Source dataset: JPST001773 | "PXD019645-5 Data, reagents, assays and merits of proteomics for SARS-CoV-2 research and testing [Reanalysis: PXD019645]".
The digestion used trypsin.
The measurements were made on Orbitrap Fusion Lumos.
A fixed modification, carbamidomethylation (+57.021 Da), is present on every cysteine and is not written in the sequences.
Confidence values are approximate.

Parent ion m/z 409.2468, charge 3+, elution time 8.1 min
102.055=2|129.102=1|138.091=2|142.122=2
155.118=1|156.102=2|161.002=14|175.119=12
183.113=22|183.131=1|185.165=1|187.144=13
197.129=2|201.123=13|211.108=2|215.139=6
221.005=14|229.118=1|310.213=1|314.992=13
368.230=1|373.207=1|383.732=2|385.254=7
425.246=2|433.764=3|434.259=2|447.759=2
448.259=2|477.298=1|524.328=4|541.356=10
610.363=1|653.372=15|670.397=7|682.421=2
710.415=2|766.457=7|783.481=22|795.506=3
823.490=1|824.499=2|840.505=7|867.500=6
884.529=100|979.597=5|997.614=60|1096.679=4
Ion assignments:
ion	m/z
y_7	884.529
y_8	997.614
y_6	783.481
y_5-NH3	653.372
int. IT-CO	187.144
a_2	201.123
y_1	175.119
y_4	541.356
y_3	385.254
y_5	670.397
y_6-NH3	766.457
int. IT	215.139
y_7-NH3	867.500
y_8-H2O	979.597
y_9	1096.679
y_4-NH3	524.328
y_7-H2O^2	433.764
y_7-NH3^2	434.259
a_1	102.055
b_2-H2O	211.108
y_6-NH3^2	383.732
int. IT-H2O	197.129
y_3-NH3	368.230
b_2	229.118
Ranked matches:
1) EVITLERPLR (prob. 99%)
Monoisotopic mass: 1224.7190 Da | Matched intensity: 75% | Cleavages seen: 8 of 9 | Precursor neutral mass: 1224.719 Da | Residues whose order the peaks leave open: P8-L9